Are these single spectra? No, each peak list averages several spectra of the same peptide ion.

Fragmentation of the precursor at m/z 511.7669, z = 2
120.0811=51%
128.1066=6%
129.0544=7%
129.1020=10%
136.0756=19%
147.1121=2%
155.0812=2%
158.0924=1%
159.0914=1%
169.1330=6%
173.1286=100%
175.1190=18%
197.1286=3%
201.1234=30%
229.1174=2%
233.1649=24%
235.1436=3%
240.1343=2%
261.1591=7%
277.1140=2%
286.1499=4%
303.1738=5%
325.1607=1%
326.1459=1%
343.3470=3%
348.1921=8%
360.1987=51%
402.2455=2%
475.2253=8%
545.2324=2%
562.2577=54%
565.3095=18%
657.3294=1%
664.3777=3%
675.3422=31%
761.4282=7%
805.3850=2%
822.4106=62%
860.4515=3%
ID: SIFLSDGQR
How sure: confident
PTMs: none
Chemical formula: C44H71N13O15
Bonds covered: 7 of 8
From protein: Desmocollin-1 (DSC1, Q08554)
Order taken from the database: S1-I2
Fragment annotation: a2 (173.1286); y7 (822.4106); y5 (562.2577); imm. F (120.0811); y3 (360.1987); y6 (675.3422); b2 (201.1234); internal IF-CO (233.1649); y1 (175.1190); b3 (348.1921); y4 (475.2253); internal IF (261.1591); y2 (303.1738); y2-NH3 (286.1499); y7-NH3 (805.3850); y5-NH3 (545.2324); y1-NH3 (158.0924); y6-H2O (657.3294)

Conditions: Organism of origin: Homo sapiens. The peptide ions were fragmented by HCD.